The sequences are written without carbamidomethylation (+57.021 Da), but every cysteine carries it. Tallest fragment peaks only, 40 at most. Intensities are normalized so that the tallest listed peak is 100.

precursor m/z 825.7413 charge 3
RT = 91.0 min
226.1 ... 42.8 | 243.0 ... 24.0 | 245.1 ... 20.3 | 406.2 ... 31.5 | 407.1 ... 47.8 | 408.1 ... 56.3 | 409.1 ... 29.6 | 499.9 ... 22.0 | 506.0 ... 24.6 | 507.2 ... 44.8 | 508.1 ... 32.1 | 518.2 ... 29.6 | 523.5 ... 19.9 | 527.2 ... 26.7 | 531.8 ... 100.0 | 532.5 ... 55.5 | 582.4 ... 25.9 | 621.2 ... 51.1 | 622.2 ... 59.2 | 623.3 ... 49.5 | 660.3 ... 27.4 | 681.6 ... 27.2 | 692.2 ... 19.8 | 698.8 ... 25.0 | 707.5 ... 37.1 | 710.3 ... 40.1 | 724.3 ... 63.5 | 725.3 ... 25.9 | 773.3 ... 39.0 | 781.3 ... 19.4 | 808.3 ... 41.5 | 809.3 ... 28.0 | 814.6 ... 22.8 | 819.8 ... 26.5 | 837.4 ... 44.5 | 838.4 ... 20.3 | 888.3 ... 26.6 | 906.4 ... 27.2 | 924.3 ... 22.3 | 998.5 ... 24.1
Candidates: {"EQTLHTPVM[Oxidation]MQTPQLTSTIM[Oxidation]R": "70%", "EQTLHTPVMM[Oxidation]QTPQLTSTIM[Oxidation]R": "20%"}
Species: Mus musculus
What each peak is (best match): 518.2 [y4-H2O], 527.2 [b9 2+], 531.8 [y9 2+], 582.4 [y10 2+], 623.3 [y5], 692.2 [b6-H2O], 698.8 [b12-NH3 2+ or b12-H2O 2+], 707.5 [b12 2+], 710.3 [b6], 724.3 [y6], 725.3 [y6 13C], 837.4 [y7], 838.4 [y7 13C], 888.3 [b8-H2O], 906.4 [b8]

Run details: Sample source (organism): Mus musculus. Recorded for this sample: material: cells; treatment: bait: wild-type EGFP-ANKRD11. Proteins were proteolysed with trypsin. Peptides were fragmented with HCD. Fragments were measured at unit resolution, so match them within 0.5 m/z.